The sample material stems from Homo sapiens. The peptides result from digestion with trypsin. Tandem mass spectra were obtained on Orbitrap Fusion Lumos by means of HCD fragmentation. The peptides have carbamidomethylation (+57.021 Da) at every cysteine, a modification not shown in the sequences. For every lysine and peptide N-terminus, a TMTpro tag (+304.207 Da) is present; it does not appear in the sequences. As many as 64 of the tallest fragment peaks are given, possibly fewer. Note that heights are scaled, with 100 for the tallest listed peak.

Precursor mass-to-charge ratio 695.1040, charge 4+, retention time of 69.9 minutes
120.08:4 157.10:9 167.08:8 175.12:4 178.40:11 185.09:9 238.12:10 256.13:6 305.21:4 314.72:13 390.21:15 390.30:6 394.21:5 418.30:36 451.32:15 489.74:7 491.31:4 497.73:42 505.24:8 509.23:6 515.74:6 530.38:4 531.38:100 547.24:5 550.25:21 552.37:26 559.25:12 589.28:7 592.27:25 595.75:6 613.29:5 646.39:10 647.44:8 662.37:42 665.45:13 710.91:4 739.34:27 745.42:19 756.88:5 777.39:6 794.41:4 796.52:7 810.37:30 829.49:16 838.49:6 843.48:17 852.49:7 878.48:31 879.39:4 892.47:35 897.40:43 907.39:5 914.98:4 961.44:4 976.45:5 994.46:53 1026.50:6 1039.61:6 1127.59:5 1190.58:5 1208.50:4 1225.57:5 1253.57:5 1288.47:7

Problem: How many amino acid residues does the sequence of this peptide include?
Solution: Its length is 22 residues.

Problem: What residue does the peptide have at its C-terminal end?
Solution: Arginine [R].

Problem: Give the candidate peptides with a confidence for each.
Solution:
- LLPPAQDQPRS[+79.9663]PVPSAFSDQSR - 99%

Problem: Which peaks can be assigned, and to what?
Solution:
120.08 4 immonium F
157.10 9 internal PS-CO
167.08 8 internal PS-H2O
175.12 4 y1+
178.40 11 none
185.09 9 internal PS
238.12 10 internal PSA-H2O
256.13 6 internal PSA
305.21 4 intact tag
314.72 13 none
390.21 15 y3+
390.30 6 a1+
394.21 5 internal PPAQ
418.30 36 b1+
451.32 15 none
489.74 7 none
491.31 4 none
497.73 42 y9++
505.24 8 y4+
509.23 6 internal PPAQD
515.74 6 none
530.38 4 none
531.38 100 b2+
547.24 5 none
550.25 21 none
552.37 26 none
559.25 12 none
589.28 7 none
592.27 25 y5+
595.75 6 none
613.29 5 none
646.39 10 none
647.44 8 none
662.37 42 none
665.45 13 none
710.91 4 b10++
739.34 27 y6+
745.42 19 b11-H3PO4++
756.88 5 y14-H3PO4++
777.39 6 none
794.41 4 b11++
796.52 7 b5+
810.37 30 y7+
829.49 16 none
838.49 6 none
843.48 17 b13-H3PO4++
852.49 7 none
878.48 31 none
879.39 4 y8-H2O+
892.47 35 b13++
897.40 43 y8+
907.39 5 none
914.98 4 none
961.44 4 none
976.45 5 y9-H2O+
994.46 53 y9+
1026.50 6 y19-H3PO4++
1039.61 6 b7+
1127.59 5 none
1190.58 5 y11+
1208.50 4 none
1225.57 5 none
1253.57 5 none
1288.47 7 none